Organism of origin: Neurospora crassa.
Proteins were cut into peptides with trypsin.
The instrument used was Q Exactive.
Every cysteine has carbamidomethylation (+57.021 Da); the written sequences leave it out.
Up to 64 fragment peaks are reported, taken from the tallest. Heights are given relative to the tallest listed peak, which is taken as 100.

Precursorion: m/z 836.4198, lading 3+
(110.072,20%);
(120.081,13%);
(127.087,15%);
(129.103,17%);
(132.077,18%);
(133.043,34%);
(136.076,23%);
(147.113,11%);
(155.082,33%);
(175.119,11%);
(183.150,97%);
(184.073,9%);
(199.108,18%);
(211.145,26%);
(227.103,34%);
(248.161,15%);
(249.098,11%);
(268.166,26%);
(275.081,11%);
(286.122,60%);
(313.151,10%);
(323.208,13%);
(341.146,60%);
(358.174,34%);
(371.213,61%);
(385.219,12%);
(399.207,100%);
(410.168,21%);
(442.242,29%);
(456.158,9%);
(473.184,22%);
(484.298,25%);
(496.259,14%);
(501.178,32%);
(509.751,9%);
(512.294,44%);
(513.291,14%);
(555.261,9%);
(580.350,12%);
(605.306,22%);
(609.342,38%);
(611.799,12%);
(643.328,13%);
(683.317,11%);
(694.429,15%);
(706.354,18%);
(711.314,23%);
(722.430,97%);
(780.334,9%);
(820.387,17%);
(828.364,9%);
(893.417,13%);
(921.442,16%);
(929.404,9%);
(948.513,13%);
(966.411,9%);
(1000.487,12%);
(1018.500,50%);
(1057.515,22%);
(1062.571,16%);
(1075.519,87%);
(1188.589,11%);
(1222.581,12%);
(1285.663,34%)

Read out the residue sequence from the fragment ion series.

The precursor is at m/z 836.4198, its charge is 3+, and its neutral mass is 2506.238 Da.

y ladder from the C-terminus, baseline water + proton = 19.018:
y1 147.113: +128.095 = K
y2 248.161: +101.048 = T
y3 385.219: +137.058 = H
y4 442.242: +57.023 = G
y5 605.306: +163.064 = Y
y6 706.354: +101.048 = T
y7 820.387: +114.033 = N
y8 921.442: +101.055 = T
y9 1018.500: +97.058 = P
y10 1075.519: +57.019 = G
y11 1188.589: +113.070 = L/I
Interval from the last y ion to the full peptide (MH+): 1318.66 = a stretch that the mass alone does not identify

b series from the N-terminal end, starting value H+ (1.007):
b2 211.145: +210.138 = perhaps L/I + P (order unknown)
b3 268.166: +57.021 = G
b4 399.207: +131.041 = M
b5 512.294: +113.087 = L/I
b6 609.342: +97.048 = P
b7 722.430: +113.088 = L/I
b9 948.513: +226.083 = perhaps E + P (order unknown)
b10 1062.571: +114.058 = N

Joining the ladders at b 1062.571 and y 1188.589: 257.09 = perhaps C(+57.02) + P, or E + Q (order unknown)

Result: <210.138>GMLPL<226.083>N<257.09>LGPTNTYGHTK, incomplete where a mass is shown. Each L may be isoleucine.

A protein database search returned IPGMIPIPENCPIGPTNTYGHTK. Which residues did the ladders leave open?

210.138 = IP (calculated 210.137)
226.083 = PE (calculated 226.095)
257.09 = C[+57.0215]P (calculated 257.083)
Peptide mass: 2506.235 Da (calculated).

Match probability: 0.90
Competing matches: PIGMIPIPENCPIGPTNTYGHTK - 0.10
Labelled peaks (best match): immonium H 110.07; int PG-CO 127.09; y1-H2O 129.10; immonium C(cam) 133.04; immonium Y 136.08; y1 147.11; int PG 155.08; a2 183.15; int PT 199.11; b2 211.15; int PE 227.10; y2 248.16; b3 268.17; int NC 275.08; int PGM 286.12; int PTN 313.15; int PEN 341.15; a4 371.21; y3 385.22; b4 399.21; y4 442.24; a5 484.30; int PGMIP 496.26; int PENC 501.18; y9^2+ 509.75; b5 512.29; y5 605.31; b6 609.34; y12^2+ 643.33; a7 694.43; y6 706.35; int PIPENC 711.31; b7 722.43; y7 820.39; y16^2+ 893.42; y8 921.44; b9 948.51; y9-H2O 1000.49; y9 1018.50; y10-H2O 1057.52; b10 1062.57; y10 1075.52; y11 1188.59; b11 1222.58; y12 1285.66